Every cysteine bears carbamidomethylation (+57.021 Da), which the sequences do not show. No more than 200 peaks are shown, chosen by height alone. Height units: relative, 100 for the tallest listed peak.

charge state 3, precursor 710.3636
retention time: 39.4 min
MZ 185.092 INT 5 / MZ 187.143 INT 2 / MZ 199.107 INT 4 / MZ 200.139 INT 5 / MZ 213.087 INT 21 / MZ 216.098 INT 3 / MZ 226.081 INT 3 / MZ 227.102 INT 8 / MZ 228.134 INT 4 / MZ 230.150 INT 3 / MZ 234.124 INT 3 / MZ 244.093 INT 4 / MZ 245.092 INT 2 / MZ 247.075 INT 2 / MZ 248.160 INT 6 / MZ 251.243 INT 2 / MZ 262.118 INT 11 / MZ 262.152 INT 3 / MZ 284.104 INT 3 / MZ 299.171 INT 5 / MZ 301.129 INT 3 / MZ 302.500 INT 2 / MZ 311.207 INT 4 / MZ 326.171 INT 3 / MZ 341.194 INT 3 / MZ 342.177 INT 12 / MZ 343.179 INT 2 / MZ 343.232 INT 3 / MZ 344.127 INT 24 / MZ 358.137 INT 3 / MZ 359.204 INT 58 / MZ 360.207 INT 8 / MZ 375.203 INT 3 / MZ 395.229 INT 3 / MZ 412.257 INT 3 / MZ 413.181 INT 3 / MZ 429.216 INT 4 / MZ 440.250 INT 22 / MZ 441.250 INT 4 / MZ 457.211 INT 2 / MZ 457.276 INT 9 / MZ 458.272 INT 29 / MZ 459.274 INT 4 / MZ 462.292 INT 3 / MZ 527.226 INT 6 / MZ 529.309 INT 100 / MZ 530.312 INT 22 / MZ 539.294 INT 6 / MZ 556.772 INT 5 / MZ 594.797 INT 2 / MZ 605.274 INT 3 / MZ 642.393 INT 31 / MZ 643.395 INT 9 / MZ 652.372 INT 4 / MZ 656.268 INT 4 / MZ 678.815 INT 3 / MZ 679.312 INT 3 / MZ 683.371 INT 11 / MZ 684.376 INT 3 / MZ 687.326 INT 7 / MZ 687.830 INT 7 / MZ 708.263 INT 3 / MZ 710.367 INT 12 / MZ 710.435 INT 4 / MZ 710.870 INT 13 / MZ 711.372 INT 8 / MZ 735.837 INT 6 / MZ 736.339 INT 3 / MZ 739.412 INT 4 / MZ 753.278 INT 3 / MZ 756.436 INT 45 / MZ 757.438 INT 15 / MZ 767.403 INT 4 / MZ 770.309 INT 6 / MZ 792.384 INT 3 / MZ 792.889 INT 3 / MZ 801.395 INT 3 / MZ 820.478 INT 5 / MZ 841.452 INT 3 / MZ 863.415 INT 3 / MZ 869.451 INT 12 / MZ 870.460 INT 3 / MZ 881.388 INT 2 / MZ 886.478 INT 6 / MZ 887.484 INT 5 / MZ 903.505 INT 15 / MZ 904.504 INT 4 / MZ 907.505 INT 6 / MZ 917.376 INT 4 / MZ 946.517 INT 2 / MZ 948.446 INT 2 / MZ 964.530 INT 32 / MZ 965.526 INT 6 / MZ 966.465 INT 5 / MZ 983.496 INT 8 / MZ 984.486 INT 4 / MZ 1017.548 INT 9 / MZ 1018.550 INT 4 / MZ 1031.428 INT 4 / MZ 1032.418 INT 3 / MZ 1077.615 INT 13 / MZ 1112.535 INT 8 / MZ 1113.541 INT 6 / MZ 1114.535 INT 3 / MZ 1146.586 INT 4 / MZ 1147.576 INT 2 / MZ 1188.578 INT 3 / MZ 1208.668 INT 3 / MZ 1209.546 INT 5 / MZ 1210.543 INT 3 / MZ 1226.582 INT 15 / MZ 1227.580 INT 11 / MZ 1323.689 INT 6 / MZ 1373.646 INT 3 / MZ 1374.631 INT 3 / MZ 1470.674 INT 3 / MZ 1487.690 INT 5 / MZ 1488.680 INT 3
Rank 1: KTLNPEWNENFNIAVPSR - 99%
Mass error: -0.6 ppm
Bonds covered: 14 of 17
Protein: Putative lipid-binding protein (CTHT_0056130, G0SC68)
Location: 1137-1154
Explained peaks:
  185.09 internal PS
  199.11 internal PE-CO
  200.14 internal LN-CO
  216.10 internal NE-CO
  226.08 internal NE-H2O
  227.10 internal PE
  228.13 internal LN
  230.15 b2
  234.12 internal NF-CO
  244.09 internal NE
  262.12 internal NF
  262.15 y2
  299.17 internal NIA
  301.13 internal WN
  341.19 y3-H2O
  342.18 y3-NH3
  343.18 y3-NH3 isotope
  343.23 b3
  358.14 internal NEN
  359.20 y3
  360.21 y3 isotope
  375.20 internal FNI
  413.18 internal PEW
  440.25 b4-NH3
  441.25 b4-NH3 isotope
  457.28 b4
  458.27 y4
  459.27 y4 isotope
  527.23 internal NPEW
  529.31 y5
  530.31 y5 isotope
  556.77 b9(2+)
  605.27 b10-NH3(2+)
  642.39 y6
  643.40 y6 isotope
  656.27 internal PEWNE
  678.82 b11-NH3(2+)
  679.31 b11-NH3(2+) isotope
  683.37 b6
  684.38 b6 isotope
  687.33 b11(2+)
  687.83 b11(2+) isotope
  710.37 precursor(3+)
  735.84 b12-NH3(2+)
  736.34 b12-NH3(2+) isotope
  739.41 y7-NH3
  756.44 y7
  757.44 y7 isotope
  770.31 internal PEWNEN
  792.38 b13-NH3(2+)
  792.89 b13-NH3(2+) isotope
  841.45 a7
  869.45 b7
  870.46 b7 isotope
  886.48 y8-NH3
  887.48 y8-NH3 isotope
  903.51 y8
  904.50 y8 isotope
  966.47 b8-NH3
  983.50 b8
  1017.55 y9
  1018.55 y9 isotope
  1112.54 b9
  1113.54 b9 isotope
  1114.54 b9 2nd isotope
  1146.59 y10
  1209.55 b10-NH3
  1210.54 b10-NH3 isotope
  1226.58 b10
  1227.58 b10 isotope
  1373.65 b11
  1470.67 b12-NH3
  1487.69 b12

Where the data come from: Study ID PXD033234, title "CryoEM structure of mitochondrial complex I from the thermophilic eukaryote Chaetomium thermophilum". Species: Thermochaetoides thermophila. Conditions of this sample: material: purified mitochondrial complex I. Digestion of the proteins employed trypsin. The spectra come from Orbitrap Fusion Lumos, and fragmentation was by HCD.